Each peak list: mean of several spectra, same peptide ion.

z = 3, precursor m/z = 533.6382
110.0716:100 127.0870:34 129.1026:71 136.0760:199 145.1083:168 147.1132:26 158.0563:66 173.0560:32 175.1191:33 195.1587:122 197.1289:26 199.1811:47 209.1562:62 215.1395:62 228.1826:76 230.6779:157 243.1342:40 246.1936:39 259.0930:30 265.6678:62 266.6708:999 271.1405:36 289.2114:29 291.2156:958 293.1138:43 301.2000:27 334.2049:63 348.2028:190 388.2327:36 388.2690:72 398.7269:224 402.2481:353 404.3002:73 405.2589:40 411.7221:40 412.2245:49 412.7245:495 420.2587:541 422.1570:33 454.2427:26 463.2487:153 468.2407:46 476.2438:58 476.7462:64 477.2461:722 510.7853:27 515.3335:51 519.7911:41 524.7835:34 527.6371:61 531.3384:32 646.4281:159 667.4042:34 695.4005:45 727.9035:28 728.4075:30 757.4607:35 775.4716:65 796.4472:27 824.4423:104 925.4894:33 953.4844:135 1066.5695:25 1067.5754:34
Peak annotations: imm. Y (136.0760); intact tag (145.1083); b1++ (209.1562); EL-CO internal (215.1395); EL internal (243.1342); EE internal (259.0930); b2++ (266.6708); y1 (291.2156); YE internal (293.1138); b3++ (348.2028); y2-H2O (402.2481); b4++ (412.7245); y2 (420.2587); YEE internal (422.1570); b5-H2O++ (468.2407); b5++ (477.2461); y3-H2O (515.3335); b6-H2O++ (524.7835); prec-H2O+++ (527.6371); y4 (646.4281); a3 (667.4042); b3 (695.4005); y5-H2O (757.4607); y5 (775.4716); a4 (796.4472); b4 (824.4423); a5 (925.4894); b5 (953.4844); b6 (1066.5695); y7 (1067.5754)
Top candidate: [iTRAQ4plex]-K[iTRAQ4plex]DYEELLEK[iTRAQ4plex], 99%
PTMs: an iTRAQ 4-plex tag on the N-terminus, an iTRAQ 4-plex tag on K1 and an iTRAQ 4-plex tag on K9; Formula: C64[13C]9H119N14[15N]3O22; Monoisotopic mass: 1597.8929 Da; Matched intensity: 74%; Protein match: Merozoite surface protein 1 (MSP1, Q8I0U8); Species: Plasmodium falciparum; Stretches of unproven order: none

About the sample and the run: The analysed material came from Plasmodium falciparum. Acquired with HCD fragmentation.